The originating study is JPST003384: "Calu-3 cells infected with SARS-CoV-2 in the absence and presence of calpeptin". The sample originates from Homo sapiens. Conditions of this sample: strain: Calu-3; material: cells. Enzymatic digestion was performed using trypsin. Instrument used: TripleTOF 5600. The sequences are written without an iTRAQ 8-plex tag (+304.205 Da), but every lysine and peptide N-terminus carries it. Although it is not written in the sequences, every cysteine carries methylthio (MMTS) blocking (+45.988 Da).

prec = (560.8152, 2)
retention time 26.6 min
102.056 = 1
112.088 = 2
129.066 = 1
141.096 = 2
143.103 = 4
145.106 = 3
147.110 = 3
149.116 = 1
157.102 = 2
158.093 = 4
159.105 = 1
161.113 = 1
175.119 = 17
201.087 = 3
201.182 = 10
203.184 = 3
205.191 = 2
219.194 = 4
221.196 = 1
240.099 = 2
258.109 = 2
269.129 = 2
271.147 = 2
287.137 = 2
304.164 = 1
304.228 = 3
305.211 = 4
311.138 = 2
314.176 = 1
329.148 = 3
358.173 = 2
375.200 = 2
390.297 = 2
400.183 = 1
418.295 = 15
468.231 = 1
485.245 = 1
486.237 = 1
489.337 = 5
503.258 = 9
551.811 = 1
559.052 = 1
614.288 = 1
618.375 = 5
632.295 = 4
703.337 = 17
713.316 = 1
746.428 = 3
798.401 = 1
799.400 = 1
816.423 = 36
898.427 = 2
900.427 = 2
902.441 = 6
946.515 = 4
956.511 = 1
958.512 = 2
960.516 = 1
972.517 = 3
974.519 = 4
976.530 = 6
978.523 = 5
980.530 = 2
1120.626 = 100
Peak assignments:
* 175.12 = y1
* 304.16 = y2
* 375.20 = y3
* 503.26 = y4
* 632.30 = y5
* 703.34 = y6
* 418.30 = b1
* 489.34 = b2
* 618.38 = b3
* 746.43 = b4
* 946.52 = b6
* 158.09 = y1-NH3
* 287.14 = y2-NH3
* 358.17 = y3-NH3
* 485.25 = y4-H2O
* 486.24 = y4-NH3
* 614.29 = y5-H2O
* 390.30 = a1
* 551.81 = precursor-H2O++
* 1120.63 = precursor
* 329.15 = int(AEQ)
* 400.18 = int(AEQA)
* 102.06 = Imm-E
* 112.09 = Imm-R-NH3
* 305.21 = intact tag
Best hit: LAEQAER (0.99)
PTMs: only the fixed ones; Elemental formula: C40[13C]7H81N14[15N]O16; Intensity explained: 61%; Observed mass: 1119.616 Da; Order not shown by the fragments: none